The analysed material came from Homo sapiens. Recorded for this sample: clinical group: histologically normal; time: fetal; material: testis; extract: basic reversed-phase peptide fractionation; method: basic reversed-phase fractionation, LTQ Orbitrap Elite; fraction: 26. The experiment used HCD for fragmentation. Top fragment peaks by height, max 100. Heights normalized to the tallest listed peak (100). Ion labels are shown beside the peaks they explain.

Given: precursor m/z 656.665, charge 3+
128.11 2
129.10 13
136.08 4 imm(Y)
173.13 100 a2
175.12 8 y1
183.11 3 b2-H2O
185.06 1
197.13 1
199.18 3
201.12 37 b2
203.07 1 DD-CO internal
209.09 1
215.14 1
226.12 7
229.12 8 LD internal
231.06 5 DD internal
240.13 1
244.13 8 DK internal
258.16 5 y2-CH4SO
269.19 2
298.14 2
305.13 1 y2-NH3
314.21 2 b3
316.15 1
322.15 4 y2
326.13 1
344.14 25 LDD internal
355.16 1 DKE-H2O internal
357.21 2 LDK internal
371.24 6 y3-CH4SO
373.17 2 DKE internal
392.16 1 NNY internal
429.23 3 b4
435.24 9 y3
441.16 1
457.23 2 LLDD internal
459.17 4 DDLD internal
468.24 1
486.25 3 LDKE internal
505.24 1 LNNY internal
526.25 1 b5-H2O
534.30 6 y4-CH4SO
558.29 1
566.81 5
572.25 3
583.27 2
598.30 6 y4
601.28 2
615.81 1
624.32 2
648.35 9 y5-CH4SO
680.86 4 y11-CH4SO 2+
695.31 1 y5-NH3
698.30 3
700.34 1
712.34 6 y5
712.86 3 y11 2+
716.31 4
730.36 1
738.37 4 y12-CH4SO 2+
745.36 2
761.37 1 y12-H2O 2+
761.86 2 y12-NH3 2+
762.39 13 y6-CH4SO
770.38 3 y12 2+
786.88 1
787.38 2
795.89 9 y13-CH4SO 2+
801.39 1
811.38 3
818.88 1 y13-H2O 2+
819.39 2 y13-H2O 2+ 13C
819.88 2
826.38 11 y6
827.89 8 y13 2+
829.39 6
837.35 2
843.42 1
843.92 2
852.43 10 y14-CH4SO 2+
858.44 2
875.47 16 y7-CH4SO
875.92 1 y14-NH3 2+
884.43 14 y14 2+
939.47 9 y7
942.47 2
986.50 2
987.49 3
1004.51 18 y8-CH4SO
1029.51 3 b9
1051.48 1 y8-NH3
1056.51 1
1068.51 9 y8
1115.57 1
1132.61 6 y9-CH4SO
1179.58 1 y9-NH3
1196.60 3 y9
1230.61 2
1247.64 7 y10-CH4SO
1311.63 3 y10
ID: SLLDDLDKELNNYIM(+15.99)R
Certainty: confident
Close rivals: none in contention
PTMs: oxidation on M15
Elemental formula: C84H138N22O30S
Calculated mass: 1966.9670 Da
Share of listed intensity explained: 81%
Backbone bonds with an ion: 14 of 15
Source protein: Nucleolar protein 58 (NOP58, Q9Y2X3)
Protein positions: 167-182
Species: Homo sapiens